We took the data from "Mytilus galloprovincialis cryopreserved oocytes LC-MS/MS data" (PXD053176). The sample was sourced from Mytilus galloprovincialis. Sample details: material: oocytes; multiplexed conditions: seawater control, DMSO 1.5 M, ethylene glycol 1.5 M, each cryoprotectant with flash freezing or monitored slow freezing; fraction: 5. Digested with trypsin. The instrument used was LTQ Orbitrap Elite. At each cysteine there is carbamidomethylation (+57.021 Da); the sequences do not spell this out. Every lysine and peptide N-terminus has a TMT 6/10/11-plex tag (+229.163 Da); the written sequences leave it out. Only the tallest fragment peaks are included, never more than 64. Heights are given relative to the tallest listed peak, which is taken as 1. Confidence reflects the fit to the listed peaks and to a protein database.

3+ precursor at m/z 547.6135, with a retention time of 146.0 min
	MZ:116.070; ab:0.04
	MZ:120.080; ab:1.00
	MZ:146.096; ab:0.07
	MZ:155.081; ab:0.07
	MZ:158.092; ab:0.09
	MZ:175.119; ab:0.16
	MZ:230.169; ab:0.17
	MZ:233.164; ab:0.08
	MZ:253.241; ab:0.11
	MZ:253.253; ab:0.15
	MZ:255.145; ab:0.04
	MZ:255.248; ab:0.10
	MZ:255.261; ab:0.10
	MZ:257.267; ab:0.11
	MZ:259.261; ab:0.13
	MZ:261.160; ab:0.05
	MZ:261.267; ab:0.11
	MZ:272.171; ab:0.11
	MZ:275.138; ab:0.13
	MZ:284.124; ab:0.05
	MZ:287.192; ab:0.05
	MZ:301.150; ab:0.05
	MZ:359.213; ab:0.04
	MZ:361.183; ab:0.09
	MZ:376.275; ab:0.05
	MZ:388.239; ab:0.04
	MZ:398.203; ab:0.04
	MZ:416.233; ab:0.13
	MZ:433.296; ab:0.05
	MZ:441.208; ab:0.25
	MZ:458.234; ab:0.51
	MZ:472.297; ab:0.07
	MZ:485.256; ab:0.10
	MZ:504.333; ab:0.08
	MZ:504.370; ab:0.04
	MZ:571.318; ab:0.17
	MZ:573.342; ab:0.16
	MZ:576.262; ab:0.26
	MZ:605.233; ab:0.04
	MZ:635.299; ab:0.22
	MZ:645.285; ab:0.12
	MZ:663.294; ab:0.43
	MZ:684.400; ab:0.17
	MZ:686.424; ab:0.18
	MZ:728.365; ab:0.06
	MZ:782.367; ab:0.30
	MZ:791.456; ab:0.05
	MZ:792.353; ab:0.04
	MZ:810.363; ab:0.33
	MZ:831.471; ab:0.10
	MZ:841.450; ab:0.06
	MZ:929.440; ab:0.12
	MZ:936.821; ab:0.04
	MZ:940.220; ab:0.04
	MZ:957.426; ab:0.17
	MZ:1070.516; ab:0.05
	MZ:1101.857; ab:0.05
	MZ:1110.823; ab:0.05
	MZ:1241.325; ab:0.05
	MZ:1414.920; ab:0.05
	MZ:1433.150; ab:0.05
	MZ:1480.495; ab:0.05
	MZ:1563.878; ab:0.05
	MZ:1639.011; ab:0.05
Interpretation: GECSFFLLPGER - firm
Modifications: only the fixed ones | Chemical formula: C71[13C]4H114N17[15N]O21S | Error: -2.7 ppm | Explained intensity: 66% | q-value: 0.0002 | Measured neutral mass: 1639.819 Da | Residues whose order the peaks leave open: G10-E11
Peak labels:
	MZ:116.070; ab:0.04; ion:?
	MZ:120.080; ab:1.00; ion:Imm-F
	MZ:146.096; ab:0.07; ion:?
	MZ:155.081; ab:0.07; ion:int(PG)
	MZ:158.092; ab:0.09; ion:y1-NH3
	MZ:175.119; ab:0.16; ion:y1
	MZ:230.169; ab:0.17; ion:intact tag
	MZ:233.164; ab:0.08; ion:int(FL-CO)
	MZ:253.241; ab:0.11; ion:?
	MZ:253.253; ab:0.15; ion:?
	MZ:255.145; ab:0.04; ion:?
	MZ:255.248; ab:0.10; ion:?
	MZ:255.261; ab:0.10; ion:?
	MZ:257.267; ab:0.11; ion:?
	MZ:259.261; ab:0.13; ion:?
	MZ:261.160; ab:0.05; ion:int(FL)
	MZ:261.267; ab:0.11; ion:?
	MZ:272.171; ab:0.11; ion:?
	MZ:275.138; ab:0.13; ion:?
	MZ:284.124; ab:0.05; ion:int(PGE)
	MZ:287.192; ab:0.05; ion:b1
	MZ:301.150; ab:0.05; ion:?
	MZ:359.213; ab:0.04; ion:?
	MZ:361.183; ab:0.09; ion:y3
	MZ:376.275; ab:0.05; ion:?
	MZ:388.239; ab:0.04; ion:a2
	MZ:398.203; ab:0.04; ion:?
	MZ:416.233; ab:0.13; ion:b2
	MZ:433.296; ab:0.05; ion:?
	MZ:441.208; ab:0.25; ion:y4-NH3
	MZ:458.234; ab:0.51; ion:y4
	MZ:472.297; ab:0.07; ion:?
	MZ:485.256; ab:0.10; ion:?
	MZ:504.333; ab:0.08; ion:?
	MZ:504.370; ab:0.04; ion:?
	MZ:571.318; ab:0.17; ion:y5
	MZ:573.342; ab:0.16; ion:?
	MZ:576.262; ab:0.26; ion:b3
	MZ:605.233; ab:0.04; ion:?
	MZ:635.299; ab:0.22; ion:a4
	MZ:645.285; ab:0.12; ion:b4-H2O
	MZ:663.294; ab:0.43; ion:b4
	MZ:684.400; ab:0.17; ion:y6
	MZ:686.424; ab:0.18; ion:?
	MZ:728.365; ab:0.06; ion:?
	MZ:782.367; ab:0.30; ion:a5
	MZ:791.456; ab:0.05; ion:?
	MZ:792.353; ab:0.04; ion:b5-H2O
	MZ:810.363; ab:0.33; ion:b5
	MZ:831.471; ab:0.10; ion:y7
	MZ:841.450; ab:0.06; ion:?
	MZ:929.440; ab:0.12; ion:a6
	MZ:936.821; ab:0.04; ion:?
	MZ:940.220; ab:0.04; ion:?
	MZ:957.426; ab:0.17; ion:b6
	MZ:1070.516; ab:0.05; ion:b7
	MZ:1101.857; ab:0.05; ion:?
	MZ:1110.823; ab:0.05; ion:?
	MZ:1241.325; ab:0.05; ion:?
	MZ:1414.920; ab:0.05; ion:?
	MZ:1433.150; ab:0.05; ion:?
	MZ:1480.495; ab:0.05; ion:?
	MZ:1563.878; ab:0.05; ion:?
	MZ:1639.011; ab:0.05; ion:?